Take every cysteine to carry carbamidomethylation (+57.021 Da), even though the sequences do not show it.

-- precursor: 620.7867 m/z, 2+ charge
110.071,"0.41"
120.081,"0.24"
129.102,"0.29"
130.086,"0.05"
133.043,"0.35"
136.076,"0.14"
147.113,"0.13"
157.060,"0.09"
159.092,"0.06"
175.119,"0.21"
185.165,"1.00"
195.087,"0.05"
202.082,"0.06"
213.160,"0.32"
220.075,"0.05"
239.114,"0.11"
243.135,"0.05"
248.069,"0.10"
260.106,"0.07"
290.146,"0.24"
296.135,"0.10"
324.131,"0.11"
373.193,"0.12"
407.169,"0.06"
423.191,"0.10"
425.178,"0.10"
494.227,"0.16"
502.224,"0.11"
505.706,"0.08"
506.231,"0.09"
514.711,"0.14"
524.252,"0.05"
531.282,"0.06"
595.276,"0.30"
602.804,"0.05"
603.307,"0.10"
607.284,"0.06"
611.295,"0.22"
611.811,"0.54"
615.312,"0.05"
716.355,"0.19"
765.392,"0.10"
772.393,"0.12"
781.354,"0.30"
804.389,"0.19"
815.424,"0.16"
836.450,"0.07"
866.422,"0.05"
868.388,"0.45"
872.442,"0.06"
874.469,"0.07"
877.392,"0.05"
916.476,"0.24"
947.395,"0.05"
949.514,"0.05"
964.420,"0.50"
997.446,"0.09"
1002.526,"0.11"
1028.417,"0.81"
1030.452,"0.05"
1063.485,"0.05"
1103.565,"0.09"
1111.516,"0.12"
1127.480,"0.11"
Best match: IVCSWTAM[Oxidation]EK (0.99)
Formula: C53H85N13O17S2; Calculated monoisotopic mass: 1239.5628 Da; Bond coverage: 8 of 9; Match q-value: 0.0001; Neutral mass: 1239.559 Da
Peaks accounted for:
  185.165 a2
  1028.417 y8
  964.420 y8-CH4SO
  868.388 y7
  133.043 Imm-C(cam)
  213.160 b2
  595.276 y5
  781.354 y6
  129.102 y1-H2O
  804.389 y7-CH4SO
  494.227 y4
  514.711 y8(2+)
  147.113 y1
  373.193 b3
  1127.480 y9
  423.191 y3
  505.706 y8-H2O(2+)
  531.282 y5-CH4SO
  159.092 Imm-W
  130.086 y1-NH3
  1063.485 y9-CH4SO

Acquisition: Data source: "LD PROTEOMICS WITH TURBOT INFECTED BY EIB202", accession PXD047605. Sample organism: Scophthalmus maximus. Conditions of this sample: material: liver lipid droplets; time: 48 hours post-injection; treatment: PBS injection (control). Digest: trypsin. Instrument: Q Exactive HF; fragmentation: HCD.